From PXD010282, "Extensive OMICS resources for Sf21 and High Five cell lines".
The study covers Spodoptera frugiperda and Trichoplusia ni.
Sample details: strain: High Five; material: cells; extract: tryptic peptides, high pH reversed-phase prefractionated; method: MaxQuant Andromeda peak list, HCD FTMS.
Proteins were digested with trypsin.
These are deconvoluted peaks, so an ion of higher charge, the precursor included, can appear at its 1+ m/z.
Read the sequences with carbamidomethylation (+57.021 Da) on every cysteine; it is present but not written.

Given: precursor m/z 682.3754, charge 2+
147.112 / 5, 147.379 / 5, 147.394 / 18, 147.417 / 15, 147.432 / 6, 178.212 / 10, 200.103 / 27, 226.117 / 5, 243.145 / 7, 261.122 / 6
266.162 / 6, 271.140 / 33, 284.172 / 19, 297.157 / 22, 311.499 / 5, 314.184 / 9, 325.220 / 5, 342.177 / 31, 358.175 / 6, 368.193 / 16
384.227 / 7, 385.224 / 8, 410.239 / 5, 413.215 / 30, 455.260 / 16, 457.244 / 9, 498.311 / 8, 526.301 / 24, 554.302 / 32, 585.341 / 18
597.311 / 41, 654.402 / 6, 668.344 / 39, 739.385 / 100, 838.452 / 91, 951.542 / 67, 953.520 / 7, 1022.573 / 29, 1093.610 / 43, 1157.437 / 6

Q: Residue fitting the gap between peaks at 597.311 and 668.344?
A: Here the gap is 71.033, a match for alanine (A) with its residue mass of 71.037.

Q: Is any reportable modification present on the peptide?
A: No modifications to list.

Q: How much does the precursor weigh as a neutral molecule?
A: 1362.736 Da = 2 × (m/z − 1.00728).

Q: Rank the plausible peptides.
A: AAGAAALVAAGAGQHK
Chance of being right: 0.99

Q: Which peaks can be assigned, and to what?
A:
147.112: y1
200.103: b3
243.145: a4
266.162: y2-18
271.140: b4
284.172: y2
314.184: a5
342.177: b5
413.215: b6
526.301: b7
597.311: y6
668.344: y7
739.385: y8
838.452: y9
951.542: y10
1022.573: y11
1093.610: y12